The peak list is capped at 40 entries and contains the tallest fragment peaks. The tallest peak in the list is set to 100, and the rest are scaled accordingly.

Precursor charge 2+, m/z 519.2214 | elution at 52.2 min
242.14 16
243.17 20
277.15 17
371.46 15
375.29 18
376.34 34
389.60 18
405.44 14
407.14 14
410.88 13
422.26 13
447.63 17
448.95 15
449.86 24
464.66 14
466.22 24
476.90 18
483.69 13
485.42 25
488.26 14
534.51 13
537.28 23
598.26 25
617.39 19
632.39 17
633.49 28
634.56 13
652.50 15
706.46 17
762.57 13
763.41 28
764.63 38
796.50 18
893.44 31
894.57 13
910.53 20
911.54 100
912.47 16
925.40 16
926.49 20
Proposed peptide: unassigned
Measured neutral mass: 1036.428 Da

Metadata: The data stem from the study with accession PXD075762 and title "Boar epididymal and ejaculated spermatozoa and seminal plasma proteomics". In terms of species, the sample is from Sus scrofa domesticus. Recorded for this sample: strain: Pietrain; material: ejaculated spermatozoa; health: mature fertile; fraction: gel band 18; extract: SDS extraction, SDS-PAGE in-gel tryptic digest. Digestion enzyme: trypsin. Measured on LTQ Orbitrap Velos (CID). Fragment m/z values are accurate only to about 0.5.